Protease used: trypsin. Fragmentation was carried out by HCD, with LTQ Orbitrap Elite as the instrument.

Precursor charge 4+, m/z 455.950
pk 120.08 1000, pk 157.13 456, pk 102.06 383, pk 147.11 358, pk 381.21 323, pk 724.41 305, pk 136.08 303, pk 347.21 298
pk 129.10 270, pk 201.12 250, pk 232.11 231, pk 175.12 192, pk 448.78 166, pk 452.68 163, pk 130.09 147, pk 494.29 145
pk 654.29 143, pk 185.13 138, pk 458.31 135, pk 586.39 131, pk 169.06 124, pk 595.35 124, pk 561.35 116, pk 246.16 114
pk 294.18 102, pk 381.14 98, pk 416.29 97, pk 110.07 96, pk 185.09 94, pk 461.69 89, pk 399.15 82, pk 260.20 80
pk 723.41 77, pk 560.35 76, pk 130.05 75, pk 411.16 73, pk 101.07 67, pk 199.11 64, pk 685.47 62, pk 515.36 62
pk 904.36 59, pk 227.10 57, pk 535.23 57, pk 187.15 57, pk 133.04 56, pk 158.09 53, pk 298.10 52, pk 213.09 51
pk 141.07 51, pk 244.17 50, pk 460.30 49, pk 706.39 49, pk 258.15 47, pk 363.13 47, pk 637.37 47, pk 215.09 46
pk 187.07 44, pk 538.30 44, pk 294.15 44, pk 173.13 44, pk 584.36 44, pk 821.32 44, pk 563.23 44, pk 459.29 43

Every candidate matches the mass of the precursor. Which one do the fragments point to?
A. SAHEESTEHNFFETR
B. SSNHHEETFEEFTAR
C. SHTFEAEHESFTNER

B
Matching b and y ions: 1 for A, 8 for B and 1 for C.

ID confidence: probable
Identified fragments:
  102.06 E immonium
  110.07 H immonium
  120.08 F immonium
  158.09 y1-NH3
  175.12 y1
  246.16 y2
  347.21 y3
  411.16 b7++
  452.68 b8-H2O++
  461.69 b8++
  535.23 b9++
  563.23 b5
  821.32 b7
  904.36 b8-H2O